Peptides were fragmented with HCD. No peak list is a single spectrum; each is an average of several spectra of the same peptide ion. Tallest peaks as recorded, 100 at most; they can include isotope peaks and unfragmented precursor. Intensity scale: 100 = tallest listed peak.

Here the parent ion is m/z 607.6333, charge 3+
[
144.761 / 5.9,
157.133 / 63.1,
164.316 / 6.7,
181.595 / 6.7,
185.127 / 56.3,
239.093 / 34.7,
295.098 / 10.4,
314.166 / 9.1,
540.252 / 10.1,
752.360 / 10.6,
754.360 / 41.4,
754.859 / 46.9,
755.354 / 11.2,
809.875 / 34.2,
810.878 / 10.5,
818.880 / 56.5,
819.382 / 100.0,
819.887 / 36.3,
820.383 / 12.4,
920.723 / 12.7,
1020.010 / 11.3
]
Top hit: ALEW[Oxidation]LADIWWDDKK[Oxidation] (20%) or ALEWLADIW[Oxidation]WDDKK[Oxidation] (20%) or ALEWLADIWW[Oxidation]DDKK[Oxidation] (20%)
Marked peaks, assuming the first: a2 (157.133) | b2 (185.127) | b3 (314.166) | y11++ (754.360) | y11++ M+1 (754.859) | y11++ M+2 (755.354) | y12-H2O++ (809.875) | y12++ (818.880) | y12++ M+1 (819.382) | y12++ M+2 (819.887) | y12++ M+3 (820.383)